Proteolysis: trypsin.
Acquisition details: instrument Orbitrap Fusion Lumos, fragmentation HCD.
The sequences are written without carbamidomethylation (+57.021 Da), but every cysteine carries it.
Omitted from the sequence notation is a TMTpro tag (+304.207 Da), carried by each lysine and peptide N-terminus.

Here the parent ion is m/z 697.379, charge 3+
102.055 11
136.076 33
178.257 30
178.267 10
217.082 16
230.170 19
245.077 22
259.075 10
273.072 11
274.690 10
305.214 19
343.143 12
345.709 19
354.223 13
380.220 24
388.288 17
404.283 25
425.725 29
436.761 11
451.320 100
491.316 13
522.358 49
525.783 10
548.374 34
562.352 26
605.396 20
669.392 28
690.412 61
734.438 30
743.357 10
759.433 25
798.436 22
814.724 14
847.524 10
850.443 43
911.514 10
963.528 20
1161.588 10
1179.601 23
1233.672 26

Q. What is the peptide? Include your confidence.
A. VSAQCLSEIEM[+15.9949]AK [99%]

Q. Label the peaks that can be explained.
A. 451.32 y(1), 522.36 y(2), 669.39 y(3), 798.44 y(4), 911.51 y(5), 404.28 b(1), 491.32 b(2), 562.35 b(3), 690.41 b(4), 850.44 b(5), 963.53 b(6), 1179.60 b(8), 605.40 y(3)-CH4SO, 734.44 y(4)-CH4SO, 847.52 y(5)-CH4SO, 1161.59 b(8)-H2O, 217.08 int SE, 102.06 E immonium, 305.21 intact tag

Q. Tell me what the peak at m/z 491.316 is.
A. m/z 491.316, ion b(2), the first 2 residues (VS), charge 1+.

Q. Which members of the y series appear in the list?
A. y1, y2, y3, y4 and y5.

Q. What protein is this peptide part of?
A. Flotillin-1 (Flot1, O08917), residues 199 to 211; it is shared, with other genes numbering 1.

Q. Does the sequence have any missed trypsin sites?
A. No missed cleavages.